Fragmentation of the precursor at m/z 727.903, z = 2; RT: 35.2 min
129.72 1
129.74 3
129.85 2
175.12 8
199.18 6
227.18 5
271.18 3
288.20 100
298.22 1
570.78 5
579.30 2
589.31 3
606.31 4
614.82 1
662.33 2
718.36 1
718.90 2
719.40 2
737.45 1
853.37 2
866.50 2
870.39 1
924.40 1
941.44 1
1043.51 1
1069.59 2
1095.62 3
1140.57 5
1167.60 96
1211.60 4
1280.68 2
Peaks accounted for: 175.12 (y(1)); 199.18 (a(2)); 227.18 (b(2)); 271.18 (y(2)-NH3); 288.20 (y(2)); 298.22 (b(3)); 570.78 (y(8)-NH3++); 579.30 (y(8)++); 589.31 (y(4)); 606.31 (y(9)-NH3++); 614.82 (y(9)++); 718.36 (y(5)); 718.90 (prec-H2O++); 719.40 (prec-NH3++); 737.45 (b(6)); 866.50 (b(7)); 870.39 (int(PWREWD)); 1043.51 (y(7)-NH3); 1140.57 (y(8)-NH3); 1167.60 (b(9)); 1211.60 (y(9)-NH3); 1280.68 (b(10))
Peptide call: IIAPWREWDIR
Confidence: 99%
Modified residues: none; Elemental formula: C69H103N19O16; Calculated monoisotopic mass: 1453.7830 Da; Explained intensity: 94%; Bonds covered: 6 of 10; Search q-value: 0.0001; Source protein: Argininosuccinate synthase (argG, A0A6N7IP66); Stretches of unproven order: P4-R6, W8-D9

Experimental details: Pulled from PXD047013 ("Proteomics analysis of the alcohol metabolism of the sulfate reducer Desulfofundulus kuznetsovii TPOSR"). organism=Desulfofundulus sp. TPOSR. Recorded for this sample: strain: TPOSR (DSM 110707); genome: GCF_011393055.1; material: cells; treatment: lactate (20 mM) as electron donor; time: mid-exponential phase. Digestion of the proteins employed trypsin. Instrument: Orbitrap Exploris 480, HCD.